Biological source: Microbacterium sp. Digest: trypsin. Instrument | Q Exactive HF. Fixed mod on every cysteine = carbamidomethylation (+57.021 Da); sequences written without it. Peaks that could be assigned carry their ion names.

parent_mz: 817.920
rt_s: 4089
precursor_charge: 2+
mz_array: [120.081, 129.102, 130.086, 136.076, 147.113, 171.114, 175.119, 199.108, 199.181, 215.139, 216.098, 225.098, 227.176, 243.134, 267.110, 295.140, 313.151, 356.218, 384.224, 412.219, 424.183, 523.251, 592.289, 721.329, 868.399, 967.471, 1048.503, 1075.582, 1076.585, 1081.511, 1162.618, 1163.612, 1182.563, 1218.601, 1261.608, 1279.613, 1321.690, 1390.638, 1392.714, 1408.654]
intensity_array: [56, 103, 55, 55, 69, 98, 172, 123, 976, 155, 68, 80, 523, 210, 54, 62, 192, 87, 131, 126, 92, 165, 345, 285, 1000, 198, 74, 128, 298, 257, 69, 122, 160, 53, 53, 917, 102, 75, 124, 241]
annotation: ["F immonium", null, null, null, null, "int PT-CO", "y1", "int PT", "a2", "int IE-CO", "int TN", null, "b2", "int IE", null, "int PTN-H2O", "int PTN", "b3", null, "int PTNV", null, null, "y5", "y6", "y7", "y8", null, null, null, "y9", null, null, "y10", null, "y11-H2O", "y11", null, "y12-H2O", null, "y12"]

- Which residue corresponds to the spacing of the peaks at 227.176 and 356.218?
  The gap equals 129.042 and corresponds to glutamate (E), which has a residue mass of 129.043.

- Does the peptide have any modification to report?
  None to report.

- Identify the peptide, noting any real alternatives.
  LIEPTNVFEGTQMR
Confidence: very likely

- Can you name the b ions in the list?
  b2 and b3.

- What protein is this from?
  Histidine phosphatase family protein (MLI01_20630, A0A4Y4B5Z6, Microbacterium maritypicum), residues 85 to 98; the same sequence is also encoded elsewhere (other genes: 3).